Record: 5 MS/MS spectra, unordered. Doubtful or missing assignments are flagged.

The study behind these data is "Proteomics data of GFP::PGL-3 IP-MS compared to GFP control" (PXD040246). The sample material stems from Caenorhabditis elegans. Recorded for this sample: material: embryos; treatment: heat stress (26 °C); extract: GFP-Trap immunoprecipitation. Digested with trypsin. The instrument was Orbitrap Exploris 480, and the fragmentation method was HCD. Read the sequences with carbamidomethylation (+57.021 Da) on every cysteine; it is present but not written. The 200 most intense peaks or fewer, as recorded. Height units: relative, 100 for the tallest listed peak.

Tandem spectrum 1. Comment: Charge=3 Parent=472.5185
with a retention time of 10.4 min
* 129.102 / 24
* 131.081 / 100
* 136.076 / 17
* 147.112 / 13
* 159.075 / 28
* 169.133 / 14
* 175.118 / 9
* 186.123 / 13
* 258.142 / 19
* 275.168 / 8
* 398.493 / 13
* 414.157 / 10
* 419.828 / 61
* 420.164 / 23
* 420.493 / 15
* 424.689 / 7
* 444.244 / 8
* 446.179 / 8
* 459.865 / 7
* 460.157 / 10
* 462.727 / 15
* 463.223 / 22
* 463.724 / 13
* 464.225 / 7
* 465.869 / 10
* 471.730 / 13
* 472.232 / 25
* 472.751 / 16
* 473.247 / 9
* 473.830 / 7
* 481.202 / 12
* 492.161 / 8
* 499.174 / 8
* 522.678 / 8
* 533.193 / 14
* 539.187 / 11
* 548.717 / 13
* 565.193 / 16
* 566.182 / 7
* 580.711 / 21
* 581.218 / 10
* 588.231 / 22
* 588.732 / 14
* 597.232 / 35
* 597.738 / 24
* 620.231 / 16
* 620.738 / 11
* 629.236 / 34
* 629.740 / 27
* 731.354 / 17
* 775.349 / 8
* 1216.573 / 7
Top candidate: unidentified
Neutral mass: 1414.534 Da

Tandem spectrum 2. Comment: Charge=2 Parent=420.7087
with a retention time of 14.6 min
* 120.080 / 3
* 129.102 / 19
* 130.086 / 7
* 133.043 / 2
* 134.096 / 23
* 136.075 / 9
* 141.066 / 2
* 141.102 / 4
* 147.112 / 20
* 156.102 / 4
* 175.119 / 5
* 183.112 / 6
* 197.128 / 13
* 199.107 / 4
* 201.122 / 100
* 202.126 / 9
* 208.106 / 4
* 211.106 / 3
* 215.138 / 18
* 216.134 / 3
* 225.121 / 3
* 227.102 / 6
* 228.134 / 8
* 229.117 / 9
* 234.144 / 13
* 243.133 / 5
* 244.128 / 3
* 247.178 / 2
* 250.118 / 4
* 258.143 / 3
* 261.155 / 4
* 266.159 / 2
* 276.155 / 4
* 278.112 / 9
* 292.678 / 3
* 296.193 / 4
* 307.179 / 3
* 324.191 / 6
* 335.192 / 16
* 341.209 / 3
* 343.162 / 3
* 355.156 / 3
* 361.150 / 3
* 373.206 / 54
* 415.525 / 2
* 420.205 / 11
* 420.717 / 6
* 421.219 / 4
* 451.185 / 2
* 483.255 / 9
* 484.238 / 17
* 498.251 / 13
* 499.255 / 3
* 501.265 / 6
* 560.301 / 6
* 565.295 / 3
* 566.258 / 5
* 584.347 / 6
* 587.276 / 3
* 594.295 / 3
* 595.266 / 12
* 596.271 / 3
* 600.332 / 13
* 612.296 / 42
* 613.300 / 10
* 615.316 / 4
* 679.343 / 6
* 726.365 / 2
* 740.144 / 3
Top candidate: DLNYTSK
Probability correct: 85%
Runners-up: anything else 15%
Calculated monoisotopic mass: 839.4025 Da; Mass error: +0.4 ppm; Backbone bonds with an ion: 5 of 6; Source protein: Nuclear pore complex protein Nup98-Nup96 (npp-10, G5EEH9); Neutral mass: 839.403 Da; Stretches of unproven order: D1-L2
Interpreted peaks:
| m/z | ion |
|---|---|
| 147.112 | y1 |
| 234.144 | y2 |
| 335.192 | y3 |
| 498.251 | y4 |
| 612.296 | y5 |
| 229.117 | b2 |
| 343.162 | b3 |
| 129.102 | y1-H2O |
| 130.086 | y1-NH3 |
| 216.134 | y2-H2O |
| 595.266 | y5-NH3 |
| 211.106 | b2-H2O |
| 201.122 | a2 |
| 228.134 | internal LN |
| 250.118 | internal NY-CO |
| 278.112 | internal NY |
| 136.075 | immonium Y |
| 202.126 | a2 M+1 |
| 499.255 | y4 M+1 |
| 596.271 | y5-NH3 M+1 |
| 613.300 | y5 M+1 |

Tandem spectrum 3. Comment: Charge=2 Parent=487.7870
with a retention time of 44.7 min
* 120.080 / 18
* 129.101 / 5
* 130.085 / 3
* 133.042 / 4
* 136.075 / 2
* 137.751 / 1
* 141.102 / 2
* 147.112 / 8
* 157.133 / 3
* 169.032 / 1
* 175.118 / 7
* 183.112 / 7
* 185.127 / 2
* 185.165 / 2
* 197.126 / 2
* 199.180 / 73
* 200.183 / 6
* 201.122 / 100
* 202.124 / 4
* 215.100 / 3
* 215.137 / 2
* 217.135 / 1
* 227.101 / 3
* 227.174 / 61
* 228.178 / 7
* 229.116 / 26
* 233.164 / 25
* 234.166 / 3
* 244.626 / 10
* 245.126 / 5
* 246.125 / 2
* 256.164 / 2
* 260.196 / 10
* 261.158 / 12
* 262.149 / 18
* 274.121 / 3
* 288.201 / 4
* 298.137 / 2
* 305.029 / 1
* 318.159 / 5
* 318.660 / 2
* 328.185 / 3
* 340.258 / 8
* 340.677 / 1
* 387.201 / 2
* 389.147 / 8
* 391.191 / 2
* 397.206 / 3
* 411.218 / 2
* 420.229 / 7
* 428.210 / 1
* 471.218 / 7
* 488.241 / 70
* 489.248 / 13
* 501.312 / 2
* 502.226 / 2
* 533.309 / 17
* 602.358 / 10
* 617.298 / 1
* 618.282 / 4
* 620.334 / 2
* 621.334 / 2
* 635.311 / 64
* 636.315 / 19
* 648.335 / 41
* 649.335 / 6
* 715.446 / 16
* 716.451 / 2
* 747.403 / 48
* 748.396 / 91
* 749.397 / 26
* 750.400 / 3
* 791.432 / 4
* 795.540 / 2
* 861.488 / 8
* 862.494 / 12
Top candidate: LLIFPESR
Probability correct: 98%
Calculated monoisotopic mass: 973.5597 Da; Mass error: -0.2 ppm; Backbone bonds with an ion: 6 of 7; Source protein: Exocyst component Exo84 C-terminal domain-containing protein (exoc-8, Q95Q35); Neutral mass: 973.559 Da; Stretches of unproven order: none
Interpreted peaks:
| m/z | ion |
|---|---|
| 175.118 | y1 |
| 262.149 | y2 |
| 391.191 | y3 |
| 244.626 | y4^2+ |
| 635.311 | y5 |
| 318.159 | y5^2+ |
| 748.396 | y6 |
| 227.174 | b2 |
| 340.258 | b3 |
| 471.218 | y4-NH3 |
| 617.298 | y5-H2O |
| 618.282 | y5-NH3 |
| 199.180 | a2 |
| 217.135 | internal FP-CO |
| 227.101 | internal PE |
| 233.164 | internal IF-CO |
| 245.126 | internal FP |
| 261.158 | internal IF |
| 120.080 | immonium F |
| 200.183 | a2 M+1 |
| 228.178 | b2 M+1 |
| 234.166 | internal IF-CO M+1 |
| 318.660 | y5^2+ M+1 |
| 636.315 | y5 M+1 |
| 749.397 | y6 M+1 |
| 750.400 | y6 M+2 |

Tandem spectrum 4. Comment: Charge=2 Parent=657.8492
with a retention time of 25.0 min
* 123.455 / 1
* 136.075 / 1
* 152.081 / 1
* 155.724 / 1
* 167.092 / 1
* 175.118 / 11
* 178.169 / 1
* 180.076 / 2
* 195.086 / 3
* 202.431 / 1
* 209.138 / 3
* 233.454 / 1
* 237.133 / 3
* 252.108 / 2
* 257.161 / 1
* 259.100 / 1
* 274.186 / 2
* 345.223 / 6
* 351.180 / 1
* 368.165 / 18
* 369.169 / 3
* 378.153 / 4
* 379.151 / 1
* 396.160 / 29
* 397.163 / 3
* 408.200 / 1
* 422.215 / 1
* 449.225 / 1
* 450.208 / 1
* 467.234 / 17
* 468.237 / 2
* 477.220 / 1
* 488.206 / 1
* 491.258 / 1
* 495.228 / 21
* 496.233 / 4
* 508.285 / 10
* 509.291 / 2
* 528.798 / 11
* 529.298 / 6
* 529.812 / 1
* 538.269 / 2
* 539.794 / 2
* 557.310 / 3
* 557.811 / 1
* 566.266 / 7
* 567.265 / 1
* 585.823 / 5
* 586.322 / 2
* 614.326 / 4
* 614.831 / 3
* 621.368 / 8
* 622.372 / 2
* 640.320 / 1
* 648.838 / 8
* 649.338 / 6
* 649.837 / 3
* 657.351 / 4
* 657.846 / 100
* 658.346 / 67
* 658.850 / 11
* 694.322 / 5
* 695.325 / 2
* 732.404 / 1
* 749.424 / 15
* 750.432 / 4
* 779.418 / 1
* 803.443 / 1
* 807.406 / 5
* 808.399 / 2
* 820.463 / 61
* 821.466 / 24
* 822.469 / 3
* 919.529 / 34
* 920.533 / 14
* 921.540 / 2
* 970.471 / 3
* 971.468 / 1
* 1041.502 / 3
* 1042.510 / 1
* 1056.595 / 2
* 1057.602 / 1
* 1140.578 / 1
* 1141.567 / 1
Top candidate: none found
Neutral mass: 1313.684 Da

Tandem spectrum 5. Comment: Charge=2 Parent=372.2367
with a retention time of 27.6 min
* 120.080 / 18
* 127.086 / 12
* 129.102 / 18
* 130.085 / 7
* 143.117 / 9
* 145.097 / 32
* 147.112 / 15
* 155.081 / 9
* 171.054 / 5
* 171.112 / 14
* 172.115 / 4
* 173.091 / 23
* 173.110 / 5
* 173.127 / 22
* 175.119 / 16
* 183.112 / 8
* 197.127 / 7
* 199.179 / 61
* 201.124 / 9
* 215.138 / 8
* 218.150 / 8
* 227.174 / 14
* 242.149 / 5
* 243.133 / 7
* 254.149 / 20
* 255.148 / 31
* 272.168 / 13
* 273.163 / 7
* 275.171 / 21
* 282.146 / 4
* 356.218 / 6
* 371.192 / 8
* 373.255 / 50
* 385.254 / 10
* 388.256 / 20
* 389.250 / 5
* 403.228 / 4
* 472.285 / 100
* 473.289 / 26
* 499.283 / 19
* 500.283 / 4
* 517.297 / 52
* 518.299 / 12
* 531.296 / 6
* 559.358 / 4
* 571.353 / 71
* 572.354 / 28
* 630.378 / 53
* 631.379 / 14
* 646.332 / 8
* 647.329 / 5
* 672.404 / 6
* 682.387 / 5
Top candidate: LLEIGAK
Probability correct: 98%
Calculated monoisotopic mass: 742.4589 Da; Mass error: -0.1 ppm; Backbone bonds with an ion: 6 of 6; Source protein: F-box domain-containing protein (CELE_Y32B12B.2, Q9XX35); Neutral mass: 742.459 Da; Stretches of unproven order: none
Interpreted peaks:
| m/z | ion |
|---|---|
| 147.112 | y1 |
| 218.150 | y2 |
| 275.171 | y3 |
| 388.256 | y4 |
| 517.297 | y5 |
| 630.378 | y6 |
| 227.174 | b2 |
| 356.218 | b3 |
| 129.102 | y1-H2O |
| 130.085 | y1-NH3 |
| 201.124 | y2-NH3 |
| 499.283 | y5-H2O |
| 199.179 | a2 |
| 242.149 | internal IGA |
| 371.192 | internal EIGA |
| 500.283 | y5-H2O M+1 |
| 518.299 | y5 M+1 |
| 631.379 | y6 M+1 |